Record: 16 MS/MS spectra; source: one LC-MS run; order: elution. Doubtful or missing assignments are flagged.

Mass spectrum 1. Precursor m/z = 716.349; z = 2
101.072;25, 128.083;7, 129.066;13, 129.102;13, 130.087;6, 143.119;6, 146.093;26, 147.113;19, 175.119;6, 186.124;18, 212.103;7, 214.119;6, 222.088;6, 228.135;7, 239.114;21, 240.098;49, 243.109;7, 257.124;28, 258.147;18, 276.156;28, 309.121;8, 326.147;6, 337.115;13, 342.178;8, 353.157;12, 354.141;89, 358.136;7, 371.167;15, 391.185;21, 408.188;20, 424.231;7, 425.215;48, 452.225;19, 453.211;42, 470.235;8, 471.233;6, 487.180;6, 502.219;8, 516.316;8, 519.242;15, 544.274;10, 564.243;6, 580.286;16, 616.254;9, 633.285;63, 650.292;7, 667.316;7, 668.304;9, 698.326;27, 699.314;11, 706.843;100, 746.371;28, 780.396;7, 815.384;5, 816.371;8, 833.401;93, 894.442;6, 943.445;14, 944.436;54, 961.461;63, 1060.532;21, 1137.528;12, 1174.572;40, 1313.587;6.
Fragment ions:
* 706.843 = parent-H2O^2+
* 833.401 = y7
* 354.141 = b3-NH3
* 633.285 = y5
* 961.461 = y8
* 944.436 = y8-NH3
* 240.098 = b2-NH3
* 453.211 = b4-NH3
* 1174.572 = y10
* 257.124 = b2
* 746.371 = y6
* 276.156 = y2
* 101.072 = a1
* 1060.532 = y9
* 239.114 = b2-H2O
* 391.185 = y3
* 147.113 = y1
* 452.225 = b4-H2O
* 186.124 = internal NV-CO
* 258.147 = y2-H2O
* 580.286 = b5-H2O
* 371.167 = b3
* 519.242 = y4
* 943.445 = y8-H2O
* 129.102 = y1-H2O
* 353.157 = b3-H2O
* 1137.528 = b10-H2O
* 616.254 = y5-NH3
* 668.304 = b6-NH3
* 502.219 = y4-NH3
* 342.178 = internal QNV
* 816.371 = y7-NH3
* 470.235 = b4
* 228.135 = internal VQ
* 243.109 = internal QN
* 667.316 = b6-H2O
* 780.396 = b7-H2O
* 358.136 = internal NQD
* 894.442 = b8-H2O
* 130.087 = y1-NH3
* 487.180 = internal NQDE
* 214.119 = internal NV
* 815.384 = y7-H2O
Suggested sequence: QQNVQSINQDEK via the M+1 peak
Estimated probability: 99%
Runners-up: nothing close

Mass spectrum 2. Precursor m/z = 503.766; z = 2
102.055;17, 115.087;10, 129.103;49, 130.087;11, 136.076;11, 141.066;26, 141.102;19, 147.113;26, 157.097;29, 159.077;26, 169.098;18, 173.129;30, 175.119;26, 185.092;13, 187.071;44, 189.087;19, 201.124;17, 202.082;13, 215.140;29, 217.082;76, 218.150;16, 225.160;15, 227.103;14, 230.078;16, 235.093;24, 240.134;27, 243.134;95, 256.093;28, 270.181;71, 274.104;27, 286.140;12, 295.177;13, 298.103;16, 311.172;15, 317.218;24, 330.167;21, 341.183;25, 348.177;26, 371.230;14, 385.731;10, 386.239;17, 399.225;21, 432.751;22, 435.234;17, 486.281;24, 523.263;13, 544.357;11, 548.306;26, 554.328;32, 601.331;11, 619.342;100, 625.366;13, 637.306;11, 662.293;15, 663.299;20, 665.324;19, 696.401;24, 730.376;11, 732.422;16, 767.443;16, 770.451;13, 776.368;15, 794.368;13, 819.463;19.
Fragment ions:
* 619.342 = y6
* 129.103 = y1-H2O
* 187.071 = b2
* 256.093 = b3-H2O
* 274.104 = b3
* 147.113 = y1
* 548.306 = y5
* 159.077 = a2
* 819.463 = y8
* 732.422 = y7
* 601.331 = y6-H2O
* 130.087 = y1-NH3
Suggested sequence: ADSIATSNVK via the M+1 peak
Estimated probability: 99%
Runners-up: nothing close

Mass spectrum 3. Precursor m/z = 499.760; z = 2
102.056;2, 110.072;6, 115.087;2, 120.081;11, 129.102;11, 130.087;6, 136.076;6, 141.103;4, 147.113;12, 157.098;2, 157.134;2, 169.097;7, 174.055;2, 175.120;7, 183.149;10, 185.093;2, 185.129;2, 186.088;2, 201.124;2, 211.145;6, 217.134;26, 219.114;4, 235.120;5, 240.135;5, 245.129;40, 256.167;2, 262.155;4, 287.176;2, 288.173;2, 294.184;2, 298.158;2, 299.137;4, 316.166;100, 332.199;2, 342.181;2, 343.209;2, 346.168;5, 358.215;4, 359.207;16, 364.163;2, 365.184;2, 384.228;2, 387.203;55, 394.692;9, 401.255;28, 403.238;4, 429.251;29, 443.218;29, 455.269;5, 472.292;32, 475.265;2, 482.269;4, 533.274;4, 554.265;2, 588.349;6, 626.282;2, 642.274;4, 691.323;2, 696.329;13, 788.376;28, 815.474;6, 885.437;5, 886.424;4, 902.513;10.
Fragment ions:
* 443.218 = y7^2+
* 788.376 = y6
* 147.113 = y1
* 129.102 = y1-H2O
* 120.081 = immonium F
* 183.149 = a2
* 394.692 = y6^2+
* 110.072 = immonium H
* 211.145 = b2
* 130.087 = y1-NH3
* 885.437 = y7
* 346.168 = y5^2+
* 642.274 = internal PHEMF
* 102.056 = immonium E
* 691.323 = y5
* 294.184 = y2
* 364.163 = internal PHE
* 554.265 = y4
Suggested sequence: IPPHEMFK
Estimated probability: 99%
Runners-up: nothing close

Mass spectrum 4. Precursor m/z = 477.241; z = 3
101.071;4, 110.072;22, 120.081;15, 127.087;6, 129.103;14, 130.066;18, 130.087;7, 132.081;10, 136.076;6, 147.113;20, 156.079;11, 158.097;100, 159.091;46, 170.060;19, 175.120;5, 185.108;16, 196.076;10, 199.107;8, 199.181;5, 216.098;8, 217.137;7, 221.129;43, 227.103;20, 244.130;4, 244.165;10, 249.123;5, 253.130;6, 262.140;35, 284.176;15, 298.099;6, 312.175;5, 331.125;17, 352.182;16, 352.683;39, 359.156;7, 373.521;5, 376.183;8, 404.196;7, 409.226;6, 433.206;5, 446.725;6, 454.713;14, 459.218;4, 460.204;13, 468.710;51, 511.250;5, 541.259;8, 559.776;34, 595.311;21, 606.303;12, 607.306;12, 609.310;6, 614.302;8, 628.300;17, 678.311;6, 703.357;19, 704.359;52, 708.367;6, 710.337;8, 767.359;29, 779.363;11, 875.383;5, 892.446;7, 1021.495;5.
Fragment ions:
* 159.091 = immonium W
* 559.776 = y9^2+
* 110.072 = immonium H
* 147.113 = y1
* 185.108 = a1
* 284.176 = a2
* 129.103 = y1-H2O
* 779.363 = y6
* 244.165 = y2
* 541.259 = y4
* 130.087 = y1-NH3
* 404.196 = y3
* 892.446 = y7
* 678.311 = y5
* 409.226 = b3
* 446.725 = y7^2+
* 609.310 = y10^2+
* 1021.495 = y8
* 511.250 = y8^2+
* 373.521 = y9^3+
* 312.175 = b2
Suggested sequence: (+26)-WVPEITHHC(cam)PK
Estimated probability: 80%
Runners-up: nothing close

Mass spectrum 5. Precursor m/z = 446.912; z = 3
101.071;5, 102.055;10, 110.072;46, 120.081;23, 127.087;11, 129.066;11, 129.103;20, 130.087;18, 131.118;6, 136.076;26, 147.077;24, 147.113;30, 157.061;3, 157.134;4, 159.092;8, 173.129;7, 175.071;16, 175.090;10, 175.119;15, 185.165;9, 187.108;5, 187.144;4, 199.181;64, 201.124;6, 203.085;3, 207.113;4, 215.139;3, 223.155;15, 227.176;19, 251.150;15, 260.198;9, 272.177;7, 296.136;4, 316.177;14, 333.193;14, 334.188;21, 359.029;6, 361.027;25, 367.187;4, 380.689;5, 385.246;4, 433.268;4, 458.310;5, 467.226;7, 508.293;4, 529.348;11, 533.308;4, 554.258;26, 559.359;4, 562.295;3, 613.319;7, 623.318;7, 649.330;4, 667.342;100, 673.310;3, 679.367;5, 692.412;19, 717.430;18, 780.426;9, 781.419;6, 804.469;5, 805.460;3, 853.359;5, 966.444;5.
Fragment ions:
* 110.072 = immonium H
* 147.113 = y1
* 129.103 = y1-H2O
* 130.087 = y1-NH3
* 102.055 = immonium E
* 260.198 = y2
* 613.319 = y10^2+
* 101.071 = immonium Q
* 966.444 = b8
* 533.308 = y9^2+
* 433.268 = y7^2+
* 187.144 = y3^2+
Suggested sequence: LC(cam)AEHQINLIK
Estimated probability: 85%
Runners-up: nothing close

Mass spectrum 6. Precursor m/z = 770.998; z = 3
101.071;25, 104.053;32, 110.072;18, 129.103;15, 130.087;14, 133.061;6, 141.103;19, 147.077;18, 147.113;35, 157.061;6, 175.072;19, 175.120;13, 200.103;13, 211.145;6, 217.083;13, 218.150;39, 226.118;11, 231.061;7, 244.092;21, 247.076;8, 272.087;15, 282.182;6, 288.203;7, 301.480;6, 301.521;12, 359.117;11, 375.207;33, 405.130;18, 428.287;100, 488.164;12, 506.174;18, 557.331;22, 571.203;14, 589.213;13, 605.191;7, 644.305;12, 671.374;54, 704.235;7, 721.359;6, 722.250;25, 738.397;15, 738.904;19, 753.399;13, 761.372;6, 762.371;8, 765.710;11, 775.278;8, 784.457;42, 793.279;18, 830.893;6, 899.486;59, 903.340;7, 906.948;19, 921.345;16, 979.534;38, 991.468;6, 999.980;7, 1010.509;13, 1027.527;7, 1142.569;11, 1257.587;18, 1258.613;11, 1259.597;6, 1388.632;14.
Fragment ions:
* 428.287 = y4
* 899.486 = y8
* 671.374 = y6
* 784.457 = y7
* 218.150 = y2
* 147.113 = y1
* 104.053 = immonium M
* 101.071 = immonium Q
* 722.250 = b7
* 557.331 = y5
* 244.092 = internal DQ
* 175.072 = b2
* 1257.587 = y11
* 147.077 = a2
* 793.279 = b8
* 506.174 = b5
* 405.130 = b4
* 921.345 = b9
* 129.103 = y1-H2O
* 272.087 = b3-H2O
* 1388.632 = y12
* 130.087 = y1-NH3
* 1010.509 = y9-NH3
* 217.083 = internal DT
* 589.213 = b6-H2O
* 200.103 = internal AQ
* 488.164 = b5-H2O
* 359.117 = internal DDQ
* 1142.569 = y10
* 775.278 = b8-H2O
* 247.076 = internal MD
* 231.061 = internal DD
* 903.340 = b9-H2O
* 704.235 = b7-H2O
* 282.182 = internal PIA
* 157.061 = b2-H2O
* 211.145 = internal PI
Suggested sequence: SSDDTTDAQMDDQDLNEPIAK via the M+2 peak
Estimated probability: 95%
Runners-up: nothing close

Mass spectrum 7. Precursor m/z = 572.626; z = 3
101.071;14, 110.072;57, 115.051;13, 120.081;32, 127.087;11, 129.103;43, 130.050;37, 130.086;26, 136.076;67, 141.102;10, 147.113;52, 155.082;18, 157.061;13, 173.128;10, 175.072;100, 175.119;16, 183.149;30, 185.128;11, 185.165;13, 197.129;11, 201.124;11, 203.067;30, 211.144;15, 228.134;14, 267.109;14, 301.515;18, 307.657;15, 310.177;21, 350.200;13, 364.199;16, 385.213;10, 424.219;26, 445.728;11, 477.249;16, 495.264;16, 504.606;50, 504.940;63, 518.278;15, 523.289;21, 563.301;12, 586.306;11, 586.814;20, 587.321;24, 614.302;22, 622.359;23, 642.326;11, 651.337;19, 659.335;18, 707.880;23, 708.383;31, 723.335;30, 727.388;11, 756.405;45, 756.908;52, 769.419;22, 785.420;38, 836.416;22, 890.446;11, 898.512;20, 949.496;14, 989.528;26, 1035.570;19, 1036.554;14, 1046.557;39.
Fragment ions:
* 175.072 = a2
* 136.076 = immonium Y
* 504.940 = y12^3+ 13C
* 110.072 = immonium H
* 756.908 = y12^2+ 13C
* 147.113 = y1
* 504.606 = y12^3+
* 756.405 = y12^2+
* 129.103 = y1-H2O
* 785.420 = y6
* 708.383 = y11^2+ 13C
* 203.067 = b2
* 183.149 = internal PL-CO
* 130.086 = y1-NH3
* 424.219 = y3
* 622.359 = y5
* 707.880 = y11^2+
* 614.302 = internal PLEHH
* 310.177 = y2
* 523.289 = y4
* 898.512 = y7
* 586.814 = y9^2+
* 651.337 = y10^2+
* 1035.570 = y8
* 477.249 = internal PLEH
* 211.144 = internal PL
* 267.109 = internal EH
* 642.326 = y10-H2O^2+
* 727.388 = internal PLEHHL
Suggested sequence: DSPLEHHLYVVNYK via the M+2 peak
Estimated probability: 99%
Runners-up: nothing close

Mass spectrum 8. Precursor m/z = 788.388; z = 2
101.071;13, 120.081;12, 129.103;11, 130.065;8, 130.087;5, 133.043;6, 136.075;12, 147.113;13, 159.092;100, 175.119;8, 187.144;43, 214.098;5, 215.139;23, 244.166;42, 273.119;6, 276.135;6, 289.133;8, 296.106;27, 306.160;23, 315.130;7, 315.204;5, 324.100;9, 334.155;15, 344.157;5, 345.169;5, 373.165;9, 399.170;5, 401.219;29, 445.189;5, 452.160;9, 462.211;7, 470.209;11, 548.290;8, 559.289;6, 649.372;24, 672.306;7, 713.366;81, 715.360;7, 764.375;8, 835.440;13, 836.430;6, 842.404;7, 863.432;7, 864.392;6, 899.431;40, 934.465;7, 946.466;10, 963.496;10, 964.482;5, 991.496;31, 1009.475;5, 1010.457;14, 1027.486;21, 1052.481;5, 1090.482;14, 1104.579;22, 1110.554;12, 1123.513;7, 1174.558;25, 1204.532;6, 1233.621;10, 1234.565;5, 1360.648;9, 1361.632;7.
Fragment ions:
* 159.092 = immonium W
* 713.366 = y7
* 187.144 = a2
* 244.166 = y2
* 899.431 = y9
* 401.219 = b3
* 1174.558 = y11
* 649.372 = y7-CH4SO
* 215.139 = b2
* 306.160 = internal WF-CO
* 1027.486 = y10
* 334.155 = internal WF
* 1010.457 = y10-NH3
* 101.071 = immonium Q
* 147.113 = y1
* 1110.554 = y11-CH4SO
* 120.081 = immonium F
* 470.209 = internal PGPM(ox)A
* 129.103 = y1-H2O
* 963.496 = y10-CH4SO
* 1360.648 = y12
* 548.290 = b4
* 315.130 = internal QGE
* 462.211 = internal WFQ
* 672.306 = y12-NH3^2+
* 715.360 = b6-H2O
* 842.404 = y8
* 276.135 = internal FQ
* 559.289 = y5
* 399.170 = internal PGPM(ox)
* 130.087 = y1-NH3
* 315.204 = y3
* 1009.475 = y10-H2O
Suggested sequence: TIWFQGEPGPM(ox)APK via the M+1 peak
Estimated probability: 99%
Runners-up: nothing close

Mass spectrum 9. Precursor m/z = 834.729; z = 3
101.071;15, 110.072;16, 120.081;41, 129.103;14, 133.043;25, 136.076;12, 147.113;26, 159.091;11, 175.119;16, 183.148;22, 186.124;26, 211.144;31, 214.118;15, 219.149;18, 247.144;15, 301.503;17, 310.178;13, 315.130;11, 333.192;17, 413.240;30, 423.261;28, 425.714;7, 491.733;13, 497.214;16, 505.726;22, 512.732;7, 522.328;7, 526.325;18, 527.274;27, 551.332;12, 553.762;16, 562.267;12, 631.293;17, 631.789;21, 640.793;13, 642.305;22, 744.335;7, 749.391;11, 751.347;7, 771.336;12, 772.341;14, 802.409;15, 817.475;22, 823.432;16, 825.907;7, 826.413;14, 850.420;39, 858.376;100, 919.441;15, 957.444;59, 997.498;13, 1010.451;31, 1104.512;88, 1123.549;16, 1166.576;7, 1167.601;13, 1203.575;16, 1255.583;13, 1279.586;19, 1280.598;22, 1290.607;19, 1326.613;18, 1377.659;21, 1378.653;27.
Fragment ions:
* 858.376 = y7
* 1104.512 = y9
* 957.444 = y8
* 120.081 = immonium F
* 850.420 = b8
* 1010.451 = b9
* 527.274 = y4
* 1378.653 = b13-H2O
* 147.113 = y1
* 186.124 = internal NV-CO
* 133.043 = immonium C(cam)
* 1280.598 = b12-H2O 13C
* 505.726 = b9^2+
* 642.305 = y5
* 1377.659 = y12
* 1290.607 = y11
* 1279.586 = b12-H2O
* 219.149 = internal VF-CO
* 333.192 = y2
* 1123.549 = b10
* 553.762 = b10-NH3^2+
* 1203.575 = y10
* 497.214 = b9-NH3^2+
* 110.072 = immonium H
* 214.118 = internal NV
* 247.144 = internal VF
* 772.341 = y6 13C
* 129.103 = y1-H2O
* 640.793 = b12-NH3^2+
* 562.267 = b10^2+
* 771.336 = y6
* 159.091 = immonium W
* 425.714 = b8^2+
* 751.347 = b7
Suggested sequence: GNLTHNNVC(cam)LSSVFVSEDGHWK via the M+2 peak
Estimated probability: 99%
Runners-up: nothing close

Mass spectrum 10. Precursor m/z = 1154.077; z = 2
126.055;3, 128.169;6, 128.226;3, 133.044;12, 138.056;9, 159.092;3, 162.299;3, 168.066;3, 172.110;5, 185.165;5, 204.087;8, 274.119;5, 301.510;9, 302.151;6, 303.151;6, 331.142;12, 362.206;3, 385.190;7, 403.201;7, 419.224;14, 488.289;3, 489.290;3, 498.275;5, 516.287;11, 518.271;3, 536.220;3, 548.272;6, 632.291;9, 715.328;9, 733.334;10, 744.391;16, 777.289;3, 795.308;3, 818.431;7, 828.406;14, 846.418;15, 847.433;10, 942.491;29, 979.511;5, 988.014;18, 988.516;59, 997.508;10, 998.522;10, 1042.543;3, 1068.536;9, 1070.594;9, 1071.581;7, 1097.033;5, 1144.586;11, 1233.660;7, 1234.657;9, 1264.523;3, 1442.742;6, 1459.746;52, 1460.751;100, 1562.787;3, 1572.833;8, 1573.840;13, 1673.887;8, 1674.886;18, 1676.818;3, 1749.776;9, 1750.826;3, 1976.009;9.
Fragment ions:
* 1460.751 = b13
* 988.516 = y19^2+ 13C
* 1459.746 = y14
* 942.491 = y10
* 988.014 = y19^2+
* 1674.886 = y16 13C
* 744.391 = y8
* 846.418 = b8
* 828.406 = b8-H2O
* 419.224 = y5
* 1573.840 = y15 13C
* 133.044 = immonium C(cam)
* 331.142 = b3
* 1144.586 = parent-NH3^2+
* 516.287 = internal PGFTL
* 733.334 = b7
* 1234.657 = y12 13C
* 1070.594 = y11
* 632.291 = b6
* 715.328 = b7-H2O
* 1572.833 = y15
* 1673.887 = y16
* 1233.660 = y12
* 818.431 = a8
* 403.201 = internal PGFT
* 548.272 = y6
* 1442.742 = b13-H2O
* 302.151 = internal PGF
* 303.151 = a3
* 979.511 = y19-NH3^2+
* 362.206 = y4
Suggested sequence: LGC(cam)PGFTLPEYKPTPVEGGASK via the M+2 peak
Estimated probability: 90%
Runners-up: nothing close

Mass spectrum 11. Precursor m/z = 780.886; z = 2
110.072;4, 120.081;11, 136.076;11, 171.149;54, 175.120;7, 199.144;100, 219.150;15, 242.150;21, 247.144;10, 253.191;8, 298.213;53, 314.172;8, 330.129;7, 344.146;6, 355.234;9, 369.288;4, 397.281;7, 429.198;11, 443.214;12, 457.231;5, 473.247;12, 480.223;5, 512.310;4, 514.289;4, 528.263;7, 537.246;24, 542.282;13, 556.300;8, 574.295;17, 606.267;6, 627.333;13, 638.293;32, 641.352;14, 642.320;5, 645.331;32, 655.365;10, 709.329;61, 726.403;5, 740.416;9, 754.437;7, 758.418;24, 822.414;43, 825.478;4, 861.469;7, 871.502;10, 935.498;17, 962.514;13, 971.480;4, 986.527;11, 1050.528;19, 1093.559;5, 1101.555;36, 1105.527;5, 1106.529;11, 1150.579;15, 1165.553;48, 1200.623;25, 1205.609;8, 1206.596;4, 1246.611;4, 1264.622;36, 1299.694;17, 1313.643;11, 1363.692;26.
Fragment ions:
* 1150.579 = y10
* 219.150 = a2
* 962.514 = y8
* 473.247 = y8-NH3^2+
* 1313.643 = y11
* 136.076 = immonium Y
* 120.081 = immonium F
* 247.144 = b2
* 175.120 = y1
* 861.469 = y7
* 1093.559 = y9
Suggested sequence: VFYGMTTEETILR via the M+1 peak
Estimated probability: 70%
Runners-up: nothing close

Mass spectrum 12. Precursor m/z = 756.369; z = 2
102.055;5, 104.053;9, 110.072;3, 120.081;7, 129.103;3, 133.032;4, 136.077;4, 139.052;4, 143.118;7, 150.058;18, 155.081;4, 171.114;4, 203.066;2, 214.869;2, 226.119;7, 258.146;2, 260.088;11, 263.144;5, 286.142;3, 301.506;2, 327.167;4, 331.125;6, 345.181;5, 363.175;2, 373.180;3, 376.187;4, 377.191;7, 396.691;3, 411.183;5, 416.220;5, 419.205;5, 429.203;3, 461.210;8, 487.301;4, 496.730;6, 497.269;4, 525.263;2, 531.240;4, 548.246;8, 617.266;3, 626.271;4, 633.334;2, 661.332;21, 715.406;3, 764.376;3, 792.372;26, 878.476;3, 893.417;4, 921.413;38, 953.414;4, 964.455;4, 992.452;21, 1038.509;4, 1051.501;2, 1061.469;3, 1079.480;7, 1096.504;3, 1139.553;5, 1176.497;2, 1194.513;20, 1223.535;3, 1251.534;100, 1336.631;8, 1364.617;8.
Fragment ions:
* 120.081 = immonium F
* 226.119 = b3
* 1139.553 = y10
* 155.081 = b2
* 136.077 = immonium Y
* 487.301 = y5
* 1038.509 = y9
* 715.406 = y7
* 878.476 = y8
Suggested sequence: PGAFTC(cam)YLDAGLAR
Estimated probability: 90%
Runners-up: nothing close

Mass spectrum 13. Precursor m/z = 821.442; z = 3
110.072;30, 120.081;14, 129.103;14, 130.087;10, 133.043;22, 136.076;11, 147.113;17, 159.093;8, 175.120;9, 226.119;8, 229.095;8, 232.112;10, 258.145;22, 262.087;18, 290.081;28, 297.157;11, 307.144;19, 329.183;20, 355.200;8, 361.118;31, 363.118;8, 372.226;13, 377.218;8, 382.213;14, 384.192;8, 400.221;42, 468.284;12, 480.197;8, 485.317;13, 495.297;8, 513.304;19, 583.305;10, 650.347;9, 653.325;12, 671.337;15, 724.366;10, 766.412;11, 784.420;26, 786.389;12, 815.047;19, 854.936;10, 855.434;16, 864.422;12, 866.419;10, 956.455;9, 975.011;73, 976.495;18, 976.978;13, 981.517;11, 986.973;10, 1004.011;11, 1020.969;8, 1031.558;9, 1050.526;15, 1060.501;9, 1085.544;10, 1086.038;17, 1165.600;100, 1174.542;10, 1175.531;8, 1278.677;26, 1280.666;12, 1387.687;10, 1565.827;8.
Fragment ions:
* 1165.600 = y10
* 975.011 = y19^2+
* 400.221 = b5
* 110.072 = immonium H
* 1278.677 = y11
* 258.145 = b3
* 329.183 = b4
* 513.304 = b6
* 1050.526 = y9-H2O
* 382.213 = b5-H2O
* 372.226 = a5
* 297.157 = internal PGAA
* 981.517 = y8
* 583.305 = y10^2+
* 175.120 = y1
* 1031.558 = y20^2+
* 377.218 = y3
* 1565.827 = y14
* 226.119 = internal PGA
* 495.297 = b6-H2O
Suggested sequence: SGLAALPGAASSSILPSPEQHITTR via the M+1 peak
Estimated probability: 90%
Runners-up: nothing close

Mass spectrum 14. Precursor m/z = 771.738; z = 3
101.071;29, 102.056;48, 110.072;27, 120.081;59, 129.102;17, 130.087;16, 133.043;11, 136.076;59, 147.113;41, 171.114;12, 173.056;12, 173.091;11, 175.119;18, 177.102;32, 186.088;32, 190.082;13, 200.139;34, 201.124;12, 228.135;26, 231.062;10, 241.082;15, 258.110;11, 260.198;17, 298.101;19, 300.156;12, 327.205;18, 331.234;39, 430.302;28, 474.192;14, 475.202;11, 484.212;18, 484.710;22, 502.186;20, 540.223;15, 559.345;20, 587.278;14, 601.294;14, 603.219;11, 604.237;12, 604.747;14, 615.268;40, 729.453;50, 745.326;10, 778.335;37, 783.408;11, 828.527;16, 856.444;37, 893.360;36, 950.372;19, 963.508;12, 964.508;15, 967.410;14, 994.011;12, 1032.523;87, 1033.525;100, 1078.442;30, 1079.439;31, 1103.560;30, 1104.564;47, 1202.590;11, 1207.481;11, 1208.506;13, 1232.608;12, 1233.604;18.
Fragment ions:
* 120.081 = immonium F
* 102.056 = immonium E
* 856.444 = y14^2+
* 200.139 = a2
* 101.071 = immonium Q
* 110.072 = immonium H
* 228.135 = b2
* 175.119 = y1
* 327.205 = b3
* 994.011 = y16^2+
* 1202.590 = y9
Suggested sequence: NLVFQPVAELK(cam)NETDFVHR
Estimated probability: 20%
Runners-up: NLVFQPVAELKNETDFVH(cam)R, probability 10%

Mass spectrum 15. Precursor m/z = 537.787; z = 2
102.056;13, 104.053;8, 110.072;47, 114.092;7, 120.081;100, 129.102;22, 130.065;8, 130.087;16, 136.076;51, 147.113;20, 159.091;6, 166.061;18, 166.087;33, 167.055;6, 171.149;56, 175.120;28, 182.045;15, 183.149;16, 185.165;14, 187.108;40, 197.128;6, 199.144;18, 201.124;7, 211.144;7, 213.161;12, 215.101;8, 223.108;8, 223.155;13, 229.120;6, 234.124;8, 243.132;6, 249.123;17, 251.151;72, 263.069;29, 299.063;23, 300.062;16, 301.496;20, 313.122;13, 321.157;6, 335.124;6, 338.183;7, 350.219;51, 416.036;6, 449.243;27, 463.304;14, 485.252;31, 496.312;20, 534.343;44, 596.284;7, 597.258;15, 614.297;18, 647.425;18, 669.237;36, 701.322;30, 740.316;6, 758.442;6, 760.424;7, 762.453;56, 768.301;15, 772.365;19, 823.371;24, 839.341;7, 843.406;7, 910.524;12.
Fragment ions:
* 120.081 = immonium F
* 251.151 = b2
* 762.453 = b7
* 350.219 = b3
* 110.072 = immonium H
* 534.343 = b5
* 166.087 = y1
* 647.425 = b6
* 249.123 = y2-CH4SO
* 463.304 = b4
* 313.122 = y2
* 223.155 = a2
* 104.053 = immonium M
* 760.424 = y7-CH4SO
Suggested sequence: LHVLALDM(ox)F
Estimated probability: 99%
Runners-up: nothing close

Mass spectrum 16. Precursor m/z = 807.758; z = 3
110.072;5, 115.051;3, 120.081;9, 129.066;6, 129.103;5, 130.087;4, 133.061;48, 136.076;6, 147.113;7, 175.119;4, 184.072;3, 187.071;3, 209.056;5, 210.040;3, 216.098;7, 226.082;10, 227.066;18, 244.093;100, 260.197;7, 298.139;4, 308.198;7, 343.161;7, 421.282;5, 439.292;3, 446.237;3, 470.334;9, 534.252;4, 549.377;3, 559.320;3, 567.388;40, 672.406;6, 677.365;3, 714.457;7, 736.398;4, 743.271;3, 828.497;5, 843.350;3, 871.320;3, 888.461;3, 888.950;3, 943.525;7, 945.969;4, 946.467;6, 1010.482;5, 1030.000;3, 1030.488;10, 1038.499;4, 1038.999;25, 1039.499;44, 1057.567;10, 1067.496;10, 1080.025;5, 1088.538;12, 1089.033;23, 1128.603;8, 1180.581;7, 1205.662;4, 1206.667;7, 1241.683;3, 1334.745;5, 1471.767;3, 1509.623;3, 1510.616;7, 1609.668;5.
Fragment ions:
* 1039.499 = a11
* 1067.496 = b11
* 1057.567 = y10
* 1128.603 = y11
* 1180.581 = b12
* 943.525 = y9
* 672.406 = y6
* 110.072 = immonium H
* 1010.482 = b10
* 828.497 = y8
* 534.252 = b11^2+
* 175.119 = y1
* 446.237 = y4
* 559.320 = y5
* 1241.683 = y12
Suggested sequence: EAIGHAGTC(cam)LGILANDGVLLAAER
Estimated probability: 90%
Runners-up: nothing close

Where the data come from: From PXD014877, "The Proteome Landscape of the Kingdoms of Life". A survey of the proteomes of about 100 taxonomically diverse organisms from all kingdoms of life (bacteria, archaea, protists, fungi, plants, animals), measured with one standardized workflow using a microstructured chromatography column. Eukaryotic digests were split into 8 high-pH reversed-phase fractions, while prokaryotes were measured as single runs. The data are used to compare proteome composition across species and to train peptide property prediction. Sample conditions: organism: Gallus gallus; fraction: high-pH fraction 7. Protease used: trypsin. Instrument: Q Exactive (fragmentation by HCD).